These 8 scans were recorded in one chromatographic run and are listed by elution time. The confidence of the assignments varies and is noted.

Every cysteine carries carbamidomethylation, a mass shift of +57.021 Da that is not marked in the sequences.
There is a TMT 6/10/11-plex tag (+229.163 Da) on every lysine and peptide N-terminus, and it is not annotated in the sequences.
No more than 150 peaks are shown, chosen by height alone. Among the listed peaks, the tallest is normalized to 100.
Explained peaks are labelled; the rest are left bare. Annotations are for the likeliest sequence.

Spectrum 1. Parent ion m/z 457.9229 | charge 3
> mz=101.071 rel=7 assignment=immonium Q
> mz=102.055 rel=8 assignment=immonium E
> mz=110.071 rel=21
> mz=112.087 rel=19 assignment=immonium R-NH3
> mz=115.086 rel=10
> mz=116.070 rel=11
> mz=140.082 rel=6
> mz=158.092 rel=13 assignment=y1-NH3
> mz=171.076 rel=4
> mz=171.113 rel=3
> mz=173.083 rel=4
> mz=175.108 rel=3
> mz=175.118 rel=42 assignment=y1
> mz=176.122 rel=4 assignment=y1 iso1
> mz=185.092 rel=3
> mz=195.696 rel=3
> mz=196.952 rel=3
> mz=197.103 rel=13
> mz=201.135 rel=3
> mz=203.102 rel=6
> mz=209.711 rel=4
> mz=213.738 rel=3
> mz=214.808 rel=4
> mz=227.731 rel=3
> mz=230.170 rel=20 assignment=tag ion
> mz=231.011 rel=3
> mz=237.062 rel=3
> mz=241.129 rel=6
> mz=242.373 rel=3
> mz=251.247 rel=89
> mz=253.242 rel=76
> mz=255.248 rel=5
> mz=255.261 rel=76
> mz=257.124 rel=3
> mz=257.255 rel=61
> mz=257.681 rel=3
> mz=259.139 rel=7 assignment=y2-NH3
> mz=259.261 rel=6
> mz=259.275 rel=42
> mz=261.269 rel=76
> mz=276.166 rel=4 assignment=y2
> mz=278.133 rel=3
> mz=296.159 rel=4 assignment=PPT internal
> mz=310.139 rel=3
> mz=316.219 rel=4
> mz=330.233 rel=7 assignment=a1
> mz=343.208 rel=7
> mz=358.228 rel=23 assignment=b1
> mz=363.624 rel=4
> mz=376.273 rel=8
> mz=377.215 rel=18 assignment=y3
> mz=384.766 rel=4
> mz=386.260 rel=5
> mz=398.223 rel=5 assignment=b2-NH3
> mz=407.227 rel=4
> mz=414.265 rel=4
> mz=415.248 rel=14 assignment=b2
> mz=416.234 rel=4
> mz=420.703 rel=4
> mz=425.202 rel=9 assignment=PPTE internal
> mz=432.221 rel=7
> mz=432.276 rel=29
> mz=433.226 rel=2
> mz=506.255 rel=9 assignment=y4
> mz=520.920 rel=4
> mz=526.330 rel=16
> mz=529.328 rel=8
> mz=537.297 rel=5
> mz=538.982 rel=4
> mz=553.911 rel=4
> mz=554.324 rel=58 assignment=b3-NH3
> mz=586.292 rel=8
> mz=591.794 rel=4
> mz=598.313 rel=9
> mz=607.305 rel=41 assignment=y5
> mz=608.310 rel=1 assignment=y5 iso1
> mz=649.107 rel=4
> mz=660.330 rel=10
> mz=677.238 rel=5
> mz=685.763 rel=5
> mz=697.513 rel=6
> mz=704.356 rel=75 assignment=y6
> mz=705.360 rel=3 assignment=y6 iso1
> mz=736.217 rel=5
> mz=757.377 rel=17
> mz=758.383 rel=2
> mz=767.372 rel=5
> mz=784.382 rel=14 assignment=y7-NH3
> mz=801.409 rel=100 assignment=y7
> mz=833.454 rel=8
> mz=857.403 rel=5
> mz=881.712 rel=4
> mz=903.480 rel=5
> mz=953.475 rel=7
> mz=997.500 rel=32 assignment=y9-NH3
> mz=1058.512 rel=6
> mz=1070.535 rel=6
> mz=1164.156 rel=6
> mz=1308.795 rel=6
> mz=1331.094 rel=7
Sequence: QGRPPTETTR, almost certain
Share of listed intensity explained: 39%; Cleavages seen: 9 of 9; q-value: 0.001; Protein: Uncharacterized protein (MGAL_10B089235, A0A8B6E081); Location: 98-107; Protein's organism: Mytilus galloprovincialis

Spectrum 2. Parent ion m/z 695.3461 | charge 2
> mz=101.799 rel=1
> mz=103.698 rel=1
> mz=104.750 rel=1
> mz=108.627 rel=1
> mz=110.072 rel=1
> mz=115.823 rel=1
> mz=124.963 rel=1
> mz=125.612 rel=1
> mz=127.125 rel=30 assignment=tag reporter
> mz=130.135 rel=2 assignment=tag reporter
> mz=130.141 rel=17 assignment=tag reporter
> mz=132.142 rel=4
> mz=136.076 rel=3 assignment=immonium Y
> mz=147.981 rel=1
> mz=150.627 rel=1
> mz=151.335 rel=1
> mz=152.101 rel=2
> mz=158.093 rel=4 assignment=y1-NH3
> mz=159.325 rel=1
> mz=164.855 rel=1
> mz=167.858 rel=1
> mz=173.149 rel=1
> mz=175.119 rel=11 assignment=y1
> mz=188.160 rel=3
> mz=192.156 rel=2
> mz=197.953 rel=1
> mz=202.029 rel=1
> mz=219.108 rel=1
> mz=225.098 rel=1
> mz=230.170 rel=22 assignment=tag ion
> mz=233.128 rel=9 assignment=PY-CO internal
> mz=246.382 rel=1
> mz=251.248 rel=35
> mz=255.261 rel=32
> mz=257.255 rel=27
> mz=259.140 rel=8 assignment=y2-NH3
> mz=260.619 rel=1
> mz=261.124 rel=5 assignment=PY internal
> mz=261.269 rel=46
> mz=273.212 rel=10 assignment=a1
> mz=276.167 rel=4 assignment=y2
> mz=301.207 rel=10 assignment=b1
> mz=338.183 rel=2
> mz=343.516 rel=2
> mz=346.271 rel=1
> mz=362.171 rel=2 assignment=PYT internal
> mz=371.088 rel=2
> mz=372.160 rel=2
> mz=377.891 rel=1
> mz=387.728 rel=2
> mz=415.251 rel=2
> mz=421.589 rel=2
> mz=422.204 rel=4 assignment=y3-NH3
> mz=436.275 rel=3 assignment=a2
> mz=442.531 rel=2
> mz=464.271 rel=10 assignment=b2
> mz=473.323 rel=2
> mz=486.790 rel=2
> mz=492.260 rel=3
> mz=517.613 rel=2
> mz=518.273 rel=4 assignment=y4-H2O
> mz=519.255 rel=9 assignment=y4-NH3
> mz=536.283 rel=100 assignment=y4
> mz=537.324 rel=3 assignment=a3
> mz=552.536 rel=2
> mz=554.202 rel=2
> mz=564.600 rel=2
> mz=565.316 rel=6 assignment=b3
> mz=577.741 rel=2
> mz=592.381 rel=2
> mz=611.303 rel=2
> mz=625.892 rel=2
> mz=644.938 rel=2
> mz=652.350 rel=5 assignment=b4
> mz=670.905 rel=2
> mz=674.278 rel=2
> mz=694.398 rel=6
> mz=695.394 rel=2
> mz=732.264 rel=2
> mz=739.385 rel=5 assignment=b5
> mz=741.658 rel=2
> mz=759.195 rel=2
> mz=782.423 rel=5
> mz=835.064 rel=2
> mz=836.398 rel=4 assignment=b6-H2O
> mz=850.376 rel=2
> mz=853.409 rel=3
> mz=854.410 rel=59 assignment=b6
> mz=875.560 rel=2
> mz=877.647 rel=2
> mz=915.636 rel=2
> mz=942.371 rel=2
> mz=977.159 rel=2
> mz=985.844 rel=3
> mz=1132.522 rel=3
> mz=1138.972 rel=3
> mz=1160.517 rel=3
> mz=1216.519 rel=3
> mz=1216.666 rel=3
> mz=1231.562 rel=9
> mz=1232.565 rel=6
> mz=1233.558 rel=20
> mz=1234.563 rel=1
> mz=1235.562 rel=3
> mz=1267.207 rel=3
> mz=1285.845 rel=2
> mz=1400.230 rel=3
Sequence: AYTSSDPYTR, almost certain
Share of listed intensity explained: 52%; Cleavages seen: 8 of 9; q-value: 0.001; Protein: Intraflagellar transport protein 81 (MGAL_10B007580, A0A8B6FSL9); Location: 261-270; Protein's organism: Mytilus galloprovincialis

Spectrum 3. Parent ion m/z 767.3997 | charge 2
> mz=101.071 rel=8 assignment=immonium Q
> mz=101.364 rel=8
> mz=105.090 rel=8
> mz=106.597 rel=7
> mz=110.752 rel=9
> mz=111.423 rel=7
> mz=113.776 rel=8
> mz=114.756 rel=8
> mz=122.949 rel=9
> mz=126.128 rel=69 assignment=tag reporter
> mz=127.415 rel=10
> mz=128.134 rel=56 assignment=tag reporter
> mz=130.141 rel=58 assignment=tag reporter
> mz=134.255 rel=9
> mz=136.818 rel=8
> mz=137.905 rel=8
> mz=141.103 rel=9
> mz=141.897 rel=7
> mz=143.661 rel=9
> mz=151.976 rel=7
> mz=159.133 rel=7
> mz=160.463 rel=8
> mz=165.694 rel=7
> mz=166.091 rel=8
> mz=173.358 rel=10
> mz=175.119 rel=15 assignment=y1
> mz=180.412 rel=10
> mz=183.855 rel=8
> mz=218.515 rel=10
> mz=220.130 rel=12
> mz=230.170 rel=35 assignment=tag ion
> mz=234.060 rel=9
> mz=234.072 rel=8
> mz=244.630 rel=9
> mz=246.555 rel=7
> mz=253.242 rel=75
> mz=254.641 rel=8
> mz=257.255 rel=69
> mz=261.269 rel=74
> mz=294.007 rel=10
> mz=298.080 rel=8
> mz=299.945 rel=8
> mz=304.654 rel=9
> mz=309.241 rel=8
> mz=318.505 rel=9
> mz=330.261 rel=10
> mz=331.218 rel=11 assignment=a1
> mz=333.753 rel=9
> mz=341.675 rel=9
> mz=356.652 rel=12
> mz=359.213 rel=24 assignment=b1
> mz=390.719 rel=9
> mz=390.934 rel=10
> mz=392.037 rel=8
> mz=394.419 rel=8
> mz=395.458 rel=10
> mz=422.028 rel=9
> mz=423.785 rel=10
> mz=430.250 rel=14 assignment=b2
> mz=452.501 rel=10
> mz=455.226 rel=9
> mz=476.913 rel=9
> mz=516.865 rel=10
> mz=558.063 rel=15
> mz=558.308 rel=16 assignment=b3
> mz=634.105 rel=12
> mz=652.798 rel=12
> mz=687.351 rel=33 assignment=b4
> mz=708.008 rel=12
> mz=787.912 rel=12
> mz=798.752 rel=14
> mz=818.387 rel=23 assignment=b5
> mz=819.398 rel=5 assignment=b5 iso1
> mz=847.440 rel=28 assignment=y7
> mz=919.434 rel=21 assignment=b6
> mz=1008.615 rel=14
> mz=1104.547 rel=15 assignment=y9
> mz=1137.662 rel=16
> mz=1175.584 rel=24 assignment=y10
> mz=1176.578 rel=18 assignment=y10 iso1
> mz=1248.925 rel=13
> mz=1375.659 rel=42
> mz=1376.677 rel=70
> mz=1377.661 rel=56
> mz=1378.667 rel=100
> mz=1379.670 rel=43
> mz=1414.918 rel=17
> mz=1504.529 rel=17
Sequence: EAQEMTQALQR, almost certain
Share of listed intensity explained: 29%; Cleavages seen: 7 of 10; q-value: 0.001

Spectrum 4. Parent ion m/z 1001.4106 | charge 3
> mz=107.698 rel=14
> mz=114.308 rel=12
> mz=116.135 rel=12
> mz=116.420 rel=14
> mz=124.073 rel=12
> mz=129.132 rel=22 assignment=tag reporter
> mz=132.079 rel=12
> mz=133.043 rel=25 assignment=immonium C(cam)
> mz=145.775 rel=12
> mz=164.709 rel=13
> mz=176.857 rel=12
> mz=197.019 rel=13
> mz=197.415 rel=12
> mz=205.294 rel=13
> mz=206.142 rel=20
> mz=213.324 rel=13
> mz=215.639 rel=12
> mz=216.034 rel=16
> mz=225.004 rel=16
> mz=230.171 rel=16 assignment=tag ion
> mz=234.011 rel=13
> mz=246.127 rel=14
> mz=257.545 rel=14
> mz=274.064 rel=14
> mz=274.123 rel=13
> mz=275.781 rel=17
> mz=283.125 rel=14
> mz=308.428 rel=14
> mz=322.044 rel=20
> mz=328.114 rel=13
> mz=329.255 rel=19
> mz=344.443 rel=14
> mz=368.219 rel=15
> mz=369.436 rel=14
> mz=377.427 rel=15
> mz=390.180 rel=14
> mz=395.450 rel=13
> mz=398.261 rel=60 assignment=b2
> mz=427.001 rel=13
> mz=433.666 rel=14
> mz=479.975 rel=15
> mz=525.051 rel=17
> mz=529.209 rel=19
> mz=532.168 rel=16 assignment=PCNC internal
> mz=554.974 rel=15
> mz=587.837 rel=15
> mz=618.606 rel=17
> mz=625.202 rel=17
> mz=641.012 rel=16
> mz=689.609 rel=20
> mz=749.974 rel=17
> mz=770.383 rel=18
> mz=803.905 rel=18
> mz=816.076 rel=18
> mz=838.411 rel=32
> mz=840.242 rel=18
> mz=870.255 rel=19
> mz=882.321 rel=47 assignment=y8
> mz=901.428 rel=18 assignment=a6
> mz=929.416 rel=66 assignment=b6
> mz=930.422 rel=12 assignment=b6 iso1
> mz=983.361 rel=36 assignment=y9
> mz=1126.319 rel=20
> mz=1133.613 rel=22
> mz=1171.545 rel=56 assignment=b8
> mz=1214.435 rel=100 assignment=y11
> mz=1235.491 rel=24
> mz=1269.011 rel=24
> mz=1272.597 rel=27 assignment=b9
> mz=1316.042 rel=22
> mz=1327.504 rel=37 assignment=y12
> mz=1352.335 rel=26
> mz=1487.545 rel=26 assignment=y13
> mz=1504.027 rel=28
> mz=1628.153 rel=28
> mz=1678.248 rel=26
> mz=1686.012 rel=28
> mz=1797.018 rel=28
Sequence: PAPCNCIETNECICATGCSGEGCR, highly likely
Share of listed intensity explained: 34%; Cleavages seen: 9 of 23; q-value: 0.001

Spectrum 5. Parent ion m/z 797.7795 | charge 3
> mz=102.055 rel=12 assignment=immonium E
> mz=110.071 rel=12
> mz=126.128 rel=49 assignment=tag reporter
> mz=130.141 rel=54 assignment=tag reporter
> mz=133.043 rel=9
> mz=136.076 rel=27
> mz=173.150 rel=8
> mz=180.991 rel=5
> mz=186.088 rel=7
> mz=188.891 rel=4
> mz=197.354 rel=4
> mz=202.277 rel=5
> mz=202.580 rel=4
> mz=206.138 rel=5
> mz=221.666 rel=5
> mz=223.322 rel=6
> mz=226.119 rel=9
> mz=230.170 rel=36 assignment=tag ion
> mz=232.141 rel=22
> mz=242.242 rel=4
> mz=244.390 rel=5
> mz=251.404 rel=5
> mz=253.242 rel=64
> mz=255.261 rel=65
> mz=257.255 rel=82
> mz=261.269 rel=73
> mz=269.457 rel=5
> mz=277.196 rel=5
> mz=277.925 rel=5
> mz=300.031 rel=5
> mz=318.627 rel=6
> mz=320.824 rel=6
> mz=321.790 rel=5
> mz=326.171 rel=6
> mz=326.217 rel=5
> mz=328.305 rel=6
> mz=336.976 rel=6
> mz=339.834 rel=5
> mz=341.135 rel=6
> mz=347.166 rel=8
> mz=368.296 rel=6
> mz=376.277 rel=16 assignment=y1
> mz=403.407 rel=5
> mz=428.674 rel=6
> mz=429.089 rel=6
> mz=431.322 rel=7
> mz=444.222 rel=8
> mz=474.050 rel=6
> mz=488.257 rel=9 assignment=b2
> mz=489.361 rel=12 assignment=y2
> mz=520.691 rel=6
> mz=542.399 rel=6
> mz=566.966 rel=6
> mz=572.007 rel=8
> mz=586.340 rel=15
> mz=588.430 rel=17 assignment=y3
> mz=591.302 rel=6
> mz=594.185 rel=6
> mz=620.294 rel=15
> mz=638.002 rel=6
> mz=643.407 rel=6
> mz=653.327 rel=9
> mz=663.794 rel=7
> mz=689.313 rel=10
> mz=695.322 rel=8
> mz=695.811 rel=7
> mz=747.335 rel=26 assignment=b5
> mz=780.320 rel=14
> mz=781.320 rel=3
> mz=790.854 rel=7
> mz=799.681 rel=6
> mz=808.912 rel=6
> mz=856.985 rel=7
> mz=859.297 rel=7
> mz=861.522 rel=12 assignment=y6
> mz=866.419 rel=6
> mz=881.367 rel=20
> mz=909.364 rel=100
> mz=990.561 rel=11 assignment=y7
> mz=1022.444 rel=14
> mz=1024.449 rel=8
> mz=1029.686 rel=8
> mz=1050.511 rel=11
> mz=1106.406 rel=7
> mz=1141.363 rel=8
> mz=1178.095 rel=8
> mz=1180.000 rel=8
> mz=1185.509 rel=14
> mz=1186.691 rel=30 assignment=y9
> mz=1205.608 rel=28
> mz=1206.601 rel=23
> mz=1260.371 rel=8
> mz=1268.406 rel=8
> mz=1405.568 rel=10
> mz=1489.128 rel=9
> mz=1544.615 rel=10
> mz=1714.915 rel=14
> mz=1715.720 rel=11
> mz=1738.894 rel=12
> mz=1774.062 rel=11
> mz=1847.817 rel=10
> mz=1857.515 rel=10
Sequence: EESGDTKPVEASDVLK, highly likely
Share of listed intensity explained: 21%; Cleavages seen: 8 of 15; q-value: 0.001; Protein: EF-hand domain-containing protein (MGAL_10B051891, A0A8B6DN95); Location: 143-158; Protein's organism: Mytilus galloprovincialis

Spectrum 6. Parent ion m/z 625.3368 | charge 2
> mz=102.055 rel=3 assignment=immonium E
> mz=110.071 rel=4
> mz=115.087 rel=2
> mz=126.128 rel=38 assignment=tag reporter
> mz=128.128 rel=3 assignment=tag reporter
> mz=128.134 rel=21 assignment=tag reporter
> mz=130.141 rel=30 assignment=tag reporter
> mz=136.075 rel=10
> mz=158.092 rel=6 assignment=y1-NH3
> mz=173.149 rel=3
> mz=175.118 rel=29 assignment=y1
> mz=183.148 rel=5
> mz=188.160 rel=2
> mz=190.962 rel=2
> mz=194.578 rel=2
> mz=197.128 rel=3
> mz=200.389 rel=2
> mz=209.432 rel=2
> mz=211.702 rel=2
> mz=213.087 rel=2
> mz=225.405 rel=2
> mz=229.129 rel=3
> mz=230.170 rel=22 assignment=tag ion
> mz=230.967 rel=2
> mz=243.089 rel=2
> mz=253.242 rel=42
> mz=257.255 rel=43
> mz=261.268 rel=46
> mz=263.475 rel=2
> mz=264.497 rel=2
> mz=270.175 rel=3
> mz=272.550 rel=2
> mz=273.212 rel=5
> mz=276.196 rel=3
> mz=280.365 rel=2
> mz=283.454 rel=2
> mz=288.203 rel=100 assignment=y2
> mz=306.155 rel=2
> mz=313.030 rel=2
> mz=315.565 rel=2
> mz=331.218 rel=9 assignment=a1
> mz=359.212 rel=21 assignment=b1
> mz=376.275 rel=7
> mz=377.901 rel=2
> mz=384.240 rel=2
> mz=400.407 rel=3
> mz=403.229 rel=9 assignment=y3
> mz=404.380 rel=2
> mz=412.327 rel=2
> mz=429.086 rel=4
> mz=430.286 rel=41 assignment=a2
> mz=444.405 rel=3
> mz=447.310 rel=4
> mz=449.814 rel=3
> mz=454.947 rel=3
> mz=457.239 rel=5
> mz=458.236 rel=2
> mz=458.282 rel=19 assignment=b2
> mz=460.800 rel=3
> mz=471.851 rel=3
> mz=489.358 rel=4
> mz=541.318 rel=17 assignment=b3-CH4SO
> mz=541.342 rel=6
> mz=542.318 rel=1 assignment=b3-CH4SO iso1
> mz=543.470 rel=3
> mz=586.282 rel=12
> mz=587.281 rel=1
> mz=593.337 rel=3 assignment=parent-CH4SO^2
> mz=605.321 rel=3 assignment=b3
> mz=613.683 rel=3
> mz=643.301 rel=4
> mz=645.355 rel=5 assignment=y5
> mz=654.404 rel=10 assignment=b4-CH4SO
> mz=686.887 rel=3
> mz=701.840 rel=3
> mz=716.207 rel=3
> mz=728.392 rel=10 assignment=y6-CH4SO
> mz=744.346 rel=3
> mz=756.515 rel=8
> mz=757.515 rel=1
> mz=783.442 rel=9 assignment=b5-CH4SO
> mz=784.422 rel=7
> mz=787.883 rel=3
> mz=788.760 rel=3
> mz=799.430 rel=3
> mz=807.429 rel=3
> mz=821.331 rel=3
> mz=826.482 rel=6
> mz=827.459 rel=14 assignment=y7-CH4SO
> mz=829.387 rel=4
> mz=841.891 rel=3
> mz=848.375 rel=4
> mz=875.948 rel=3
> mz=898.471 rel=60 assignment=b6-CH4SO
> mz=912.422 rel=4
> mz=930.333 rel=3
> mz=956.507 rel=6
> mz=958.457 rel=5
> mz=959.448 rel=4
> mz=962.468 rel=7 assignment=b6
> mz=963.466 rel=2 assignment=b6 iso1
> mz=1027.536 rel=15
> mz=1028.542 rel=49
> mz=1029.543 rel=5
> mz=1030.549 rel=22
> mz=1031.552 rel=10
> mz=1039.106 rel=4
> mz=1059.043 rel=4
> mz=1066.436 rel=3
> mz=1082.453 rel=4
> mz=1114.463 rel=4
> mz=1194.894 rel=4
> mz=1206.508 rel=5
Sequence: EVM(+15.99)LEDLR, almost certain
Share of listed intensity explained: 49%; Cleavages seen: 6 of 7; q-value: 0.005

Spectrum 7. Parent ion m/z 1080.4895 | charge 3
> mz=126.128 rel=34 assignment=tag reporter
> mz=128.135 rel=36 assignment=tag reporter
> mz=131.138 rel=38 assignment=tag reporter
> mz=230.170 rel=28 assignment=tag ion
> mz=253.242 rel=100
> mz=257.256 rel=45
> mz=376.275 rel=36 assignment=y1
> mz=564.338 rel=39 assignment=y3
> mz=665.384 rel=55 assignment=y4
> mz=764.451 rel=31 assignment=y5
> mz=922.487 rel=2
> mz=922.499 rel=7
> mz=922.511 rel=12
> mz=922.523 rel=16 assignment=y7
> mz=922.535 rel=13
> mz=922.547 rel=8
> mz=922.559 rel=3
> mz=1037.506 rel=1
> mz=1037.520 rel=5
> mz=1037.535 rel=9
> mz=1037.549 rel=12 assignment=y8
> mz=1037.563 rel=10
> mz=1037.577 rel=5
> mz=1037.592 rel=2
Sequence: DRENCVQYDCQSMTDADGTVTGMK, highly likely
Share of listed intensity explained: 60%; Cleavages seen: 6 of 23; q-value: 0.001; Protein: Uncharacterized protein (MGAL_10B061575, A0A8B6EA84); Location: 142-165; Protein's organism: Mytilus galloprovincialis

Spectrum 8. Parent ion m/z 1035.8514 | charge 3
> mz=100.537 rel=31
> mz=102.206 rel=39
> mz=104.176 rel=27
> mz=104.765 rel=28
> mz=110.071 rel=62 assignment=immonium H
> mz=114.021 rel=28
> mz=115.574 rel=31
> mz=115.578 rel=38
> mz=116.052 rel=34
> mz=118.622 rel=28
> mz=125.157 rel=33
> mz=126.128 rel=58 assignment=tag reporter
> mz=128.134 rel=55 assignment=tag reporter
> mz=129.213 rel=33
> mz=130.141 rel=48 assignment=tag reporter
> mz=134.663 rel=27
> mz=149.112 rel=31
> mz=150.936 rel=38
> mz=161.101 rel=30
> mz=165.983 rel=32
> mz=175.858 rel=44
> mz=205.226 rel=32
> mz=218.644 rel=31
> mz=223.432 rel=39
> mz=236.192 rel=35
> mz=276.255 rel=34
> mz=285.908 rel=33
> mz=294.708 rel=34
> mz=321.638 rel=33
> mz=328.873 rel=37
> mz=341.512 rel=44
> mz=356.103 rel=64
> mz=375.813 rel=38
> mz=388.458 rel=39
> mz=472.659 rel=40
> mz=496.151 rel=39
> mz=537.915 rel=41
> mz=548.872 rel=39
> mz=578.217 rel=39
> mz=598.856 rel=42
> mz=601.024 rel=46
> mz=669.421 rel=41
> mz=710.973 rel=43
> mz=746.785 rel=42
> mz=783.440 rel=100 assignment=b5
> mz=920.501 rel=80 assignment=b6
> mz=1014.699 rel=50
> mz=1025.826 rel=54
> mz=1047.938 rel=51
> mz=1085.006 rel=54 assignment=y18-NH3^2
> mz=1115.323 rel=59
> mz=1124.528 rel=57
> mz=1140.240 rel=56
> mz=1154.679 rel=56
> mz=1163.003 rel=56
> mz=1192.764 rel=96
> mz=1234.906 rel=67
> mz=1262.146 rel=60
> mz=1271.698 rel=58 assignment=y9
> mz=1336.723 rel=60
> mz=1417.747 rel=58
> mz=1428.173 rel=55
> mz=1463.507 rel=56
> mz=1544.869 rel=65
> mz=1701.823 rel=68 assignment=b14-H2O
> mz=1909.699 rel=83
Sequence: VLPDEHVIDQGDDGDNFYVIDSGK, about even

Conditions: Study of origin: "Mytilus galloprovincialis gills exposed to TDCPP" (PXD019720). The material is from Mytilus galloprovincialis. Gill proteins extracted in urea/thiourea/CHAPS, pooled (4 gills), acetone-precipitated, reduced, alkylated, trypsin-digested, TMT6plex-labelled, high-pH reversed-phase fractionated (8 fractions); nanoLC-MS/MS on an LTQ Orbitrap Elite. The digestion used trypsin. Acquisition instrument: LTQ Orbitrap Elite.